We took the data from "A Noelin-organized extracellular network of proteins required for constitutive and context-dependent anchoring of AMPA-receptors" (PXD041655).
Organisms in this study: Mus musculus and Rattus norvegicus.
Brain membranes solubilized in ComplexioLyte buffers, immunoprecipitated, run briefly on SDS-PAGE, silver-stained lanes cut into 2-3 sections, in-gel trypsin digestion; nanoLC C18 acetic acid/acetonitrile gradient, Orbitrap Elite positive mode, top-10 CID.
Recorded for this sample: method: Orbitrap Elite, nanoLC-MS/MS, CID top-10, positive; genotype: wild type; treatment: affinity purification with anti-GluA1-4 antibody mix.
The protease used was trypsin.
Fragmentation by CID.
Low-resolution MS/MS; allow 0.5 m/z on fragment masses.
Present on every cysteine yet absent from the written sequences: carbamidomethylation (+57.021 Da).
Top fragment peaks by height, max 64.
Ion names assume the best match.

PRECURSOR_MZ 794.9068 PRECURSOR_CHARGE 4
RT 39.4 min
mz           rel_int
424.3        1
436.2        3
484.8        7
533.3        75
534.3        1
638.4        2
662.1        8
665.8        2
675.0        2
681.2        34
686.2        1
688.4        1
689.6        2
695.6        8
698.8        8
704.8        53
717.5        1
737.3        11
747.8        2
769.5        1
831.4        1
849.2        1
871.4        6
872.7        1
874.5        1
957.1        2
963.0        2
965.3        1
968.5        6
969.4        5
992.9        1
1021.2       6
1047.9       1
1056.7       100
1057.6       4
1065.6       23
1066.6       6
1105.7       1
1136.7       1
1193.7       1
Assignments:
871.4  y(8)
436.2  y(8)^2+
968.5  y(9) +P
484.8  y(9)^2+
1065.6  y(10) +P
533.3  y(10)^2+
957.1  b(20)^2+
662.1  b(21)^3+ +A
1021.2  b(22)^2+ +G
681.2  b(22)^3+
1056.7  b(23)^2+ +A
704.8  b(23)^3+
737.3  b(24)^3+ +P
1066.6  y(10) M+1
Peptide call: GPSSSATLPRPPHHAPPGPAAGAPPPGCATLPR (confidence 90%)
PTMs: only the fixed ones | Mass error: -3.7 ppm | Share of listed intensity explained: 86% | Measured neutral mass: 3175.598 Da